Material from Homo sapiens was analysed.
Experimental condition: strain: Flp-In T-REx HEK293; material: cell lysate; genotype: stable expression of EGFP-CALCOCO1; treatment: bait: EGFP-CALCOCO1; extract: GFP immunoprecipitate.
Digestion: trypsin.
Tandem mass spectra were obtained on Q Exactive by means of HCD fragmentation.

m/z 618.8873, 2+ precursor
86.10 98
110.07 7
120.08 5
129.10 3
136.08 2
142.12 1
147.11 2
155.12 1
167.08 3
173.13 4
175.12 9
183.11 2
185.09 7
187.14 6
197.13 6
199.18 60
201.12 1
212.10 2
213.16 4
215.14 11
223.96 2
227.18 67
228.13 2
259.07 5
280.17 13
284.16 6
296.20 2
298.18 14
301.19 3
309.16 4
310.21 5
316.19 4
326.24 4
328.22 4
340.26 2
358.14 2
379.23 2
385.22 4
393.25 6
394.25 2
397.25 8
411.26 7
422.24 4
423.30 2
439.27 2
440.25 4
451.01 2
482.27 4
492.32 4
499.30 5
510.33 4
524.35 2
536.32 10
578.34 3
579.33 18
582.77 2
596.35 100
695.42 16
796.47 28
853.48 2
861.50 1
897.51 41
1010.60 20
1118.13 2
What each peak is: 175.12 = y1+; 499.30 = y4+; 596.35 = y5+; 695.42 = y6+; 796.47 = y7+; 897.51 = y8+; 1010.60 = y9+; 227.18 = b2+; 340.26 = b3+; 385.22 = y3-NH3+; 482.27 = y4-NH3+; 579.33 = y5-NH3+; 440.25 = y8-H2O++; 423.30 = b4-H2O+; 524.35 = b5-H2O+; 199.18 = a2+; 173.13 = int(TV-CO); 183.11 = int(TV-H2O); 187.14 = int(IT-CO); 197.13 = int(VP); 201.12 = int(TV); 212.10 = int(PN); 215.14 = int(IT); 228.13 = int(NL); 280.17 = int(TVP-H2O); 298.18 = int(TVP); 309.16 = int(PPN); 310.21 = int(LIT-H2O); 316.19 = int(ITT); 328.22 = int(LIT); 422.24 = int(PPNL); 86.10 = Imm-L/I
Sequence: ILITTVPPNLR (prob. 99%)
Error: -0.1 ppm | Explained intensity: 83% | Cleavages seen: 7 of 10 | Protein: Interleukin enhancer-binding factor 2 (ILF2, Q12905) | Protein positions: 175-185 | Taxon: Homo sapiens | Observed mass: 1235.760 Da | Residues the ladder does not order: P8-L10